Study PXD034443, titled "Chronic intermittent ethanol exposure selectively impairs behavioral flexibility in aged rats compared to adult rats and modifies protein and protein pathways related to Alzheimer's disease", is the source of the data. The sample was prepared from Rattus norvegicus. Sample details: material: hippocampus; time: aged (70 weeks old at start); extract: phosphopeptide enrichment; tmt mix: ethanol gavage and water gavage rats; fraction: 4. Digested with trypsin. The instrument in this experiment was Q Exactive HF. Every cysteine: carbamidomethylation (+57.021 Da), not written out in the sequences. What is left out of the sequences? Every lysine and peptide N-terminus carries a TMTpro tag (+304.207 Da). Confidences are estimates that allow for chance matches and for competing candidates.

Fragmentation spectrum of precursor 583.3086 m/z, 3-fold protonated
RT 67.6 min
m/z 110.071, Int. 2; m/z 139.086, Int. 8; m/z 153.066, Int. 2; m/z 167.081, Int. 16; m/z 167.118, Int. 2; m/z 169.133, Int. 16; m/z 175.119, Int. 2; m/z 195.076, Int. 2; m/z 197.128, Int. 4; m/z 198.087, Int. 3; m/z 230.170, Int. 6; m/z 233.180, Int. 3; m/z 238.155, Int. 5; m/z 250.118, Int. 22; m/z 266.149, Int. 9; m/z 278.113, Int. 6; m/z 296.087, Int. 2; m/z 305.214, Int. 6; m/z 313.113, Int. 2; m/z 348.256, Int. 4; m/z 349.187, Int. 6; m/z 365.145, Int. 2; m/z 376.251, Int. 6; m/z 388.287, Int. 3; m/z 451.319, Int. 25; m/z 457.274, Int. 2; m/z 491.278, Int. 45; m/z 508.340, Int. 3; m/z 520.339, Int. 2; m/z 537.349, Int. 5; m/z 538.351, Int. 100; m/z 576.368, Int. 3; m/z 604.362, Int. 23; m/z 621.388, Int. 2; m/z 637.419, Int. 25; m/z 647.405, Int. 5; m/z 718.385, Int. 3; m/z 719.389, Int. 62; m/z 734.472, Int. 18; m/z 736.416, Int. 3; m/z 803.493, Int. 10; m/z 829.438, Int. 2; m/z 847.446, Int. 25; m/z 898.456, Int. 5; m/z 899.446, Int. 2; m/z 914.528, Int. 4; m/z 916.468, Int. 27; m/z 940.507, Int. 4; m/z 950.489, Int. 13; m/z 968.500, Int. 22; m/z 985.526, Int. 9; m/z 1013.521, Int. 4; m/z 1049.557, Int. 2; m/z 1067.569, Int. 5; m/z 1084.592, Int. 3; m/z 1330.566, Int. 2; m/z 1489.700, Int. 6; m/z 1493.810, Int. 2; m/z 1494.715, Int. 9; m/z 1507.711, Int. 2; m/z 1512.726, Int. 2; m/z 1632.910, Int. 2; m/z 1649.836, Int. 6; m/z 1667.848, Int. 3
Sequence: ADIDQS[+79.9663]PVSK
ID confidence: secure
Molecular formula: C60[13C]14H125N14[15N]4O27P
Theoretical neutral mass: 1746.9050 Da
Mass error: -0.6 ppm
Share of listed intensity explained: 64%
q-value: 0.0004
Protein match: Peptidyl-prolyl cis-trans isomerase G (Ppig, O55035)
Location: 680-689
Precursor neutral mass: 1746.904 Da
Stretches of unproven order: none
What each peak is:
m/z 110.071, Int. 2 n/a; m/z 139.086, Int. 8 n/a; m/z 153.066, Int. 2 n/a; m/z 167.081, Int. 16 n/a; m/z 167.118, Int. 2 n/a; m/z 169.133, Int. 16 int. PV-CO; m/z 175.119, Int. 2 n/a; m/z 195.076, Int. 2 n/a; m/z 197.128, Int. 4 int. PV; m/z 198.087, Int. 3 n/a; m/z 230.170, Int. 6 n/a; m/z 233.180, Int. 3 n/a; m/z 238.155, Int. 5 n/a; m/z 250.118, Int. 22 n/a; m/z 266.149, Int. 9 n/a; m/z 278.113, Int. 6 n/a; m/z 296.087, Int. 2 n/a; m/z 305.214, Int. 6 whole tag; m/z 313.113, Int. 2 n/a; m/z 348.256, Int. 4 a1+; m/z 349.187, Int. 6 n/a; m/z 365.145, Int. 2 n/a; m/z 376.251, Int. 6 b1+; m/z 388.287, Int. 3 n/a; m/z 451.319, Int. 25 y1+; m/z 457.274, Int. 2 n/a; m/z 491.278, Int. 45 b2+; m/z 508.340, Int. 3 n/a; m/z 520.339, Int. 2 y2-H2O+; m/z 537.349, Int. 5 n/a; m/z 538.351, Int. 100 y2+; m/z 576.368, Int. 3 a3+; m/z 604.362, Int. 23 b3+; m/z 621.388, Int. 2 n/a; m/z 637.419, Int. 25 y3+; m/z 647.405, Int. 5 n/a; m/z 718.385, Int. 3 n/a; m/z 719.389, Int. 62 b4+; m/z 734.472, Int. 18 y4+; m/z 736.416, Int. 3 n/a; m/z 803.493, Int. 10 y5-H3PO4+; m/z 829.438, Int. 2 b5-H2O+; m/z 847.446, Int. 25 b5+; m/z 898.456, Int. 5 n/a; m/z 899.446, Int. 2 n/a; m/z 914.528, Int. 4 n/a; m/z 916.468, Int. 27 b6-H3PO4+; m/z 940.507, Int. 4 n/a; m/z 950.489, Int. 13 n/a; m/z 968.500, Int. 22 n/a; m/z 985.526, Int. 9 n/a; m/z 1013.521, Int. 4 b7-H3PO4+; m/z 1049.557, Int. 2 n/a; m/z 1067.569, Int. 5 n/a; m/z 1084.592, Int. 3 n/a; m/z 1330.566, Int. 2 n/a; m/z 1489.700, Int. 6 n/a; m/z 1493.810, Int. 2 n/a; m/z 1494.715, Int. 9 n/a; m/z 1507.711, Int. 2 n/a; m/z 1512.726, Int. 2 n/a; m/z 1632.910, Int. 2 n/a; m/z 1649.836, Int. 6 n/a; m/z 1667.848, Int. 3 n/a